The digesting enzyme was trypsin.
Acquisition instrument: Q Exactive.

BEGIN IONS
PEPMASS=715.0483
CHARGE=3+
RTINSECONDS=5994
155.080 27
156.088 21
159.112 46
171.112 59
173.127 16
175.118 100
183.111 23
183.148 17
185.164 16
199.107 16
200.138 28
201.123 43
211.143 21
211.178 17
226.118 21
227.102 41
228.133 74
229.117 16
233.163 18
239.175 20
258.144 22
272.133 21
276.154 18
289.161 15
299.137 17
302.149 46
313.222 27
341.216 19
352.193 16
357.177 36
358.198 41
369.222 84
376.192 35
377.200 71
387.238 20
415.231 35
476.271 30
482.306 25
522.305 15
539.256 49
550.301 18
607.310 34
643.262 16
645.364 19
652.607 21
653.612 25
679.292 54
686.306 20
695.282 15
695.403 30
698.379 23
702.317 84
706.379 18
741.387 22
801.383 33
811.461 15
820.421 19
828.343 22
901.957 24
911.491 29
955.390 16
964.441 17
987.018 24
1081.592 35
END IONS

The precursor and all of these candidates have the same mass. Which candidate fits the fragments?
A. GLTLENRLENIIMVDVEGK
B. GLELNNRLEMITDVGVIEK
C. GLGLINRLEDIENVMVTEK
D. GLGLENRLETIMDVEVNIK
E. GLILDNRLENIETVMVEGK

C = GLGLINRLEDIENVMVTEK.

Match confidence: 0.99
Peak identities:
b2 171.112
a3 200.138
b3 228.133
y2-H2O 258.144
y2 276.154
a4 313.222
b4 341.216
int IEN 357.177
y3 377.200
y4 476.271
y5 607.310
y6 706.379
y7 820.421
y15²⁺ 901.957
y17²⁺ 987.018
b10 1081.592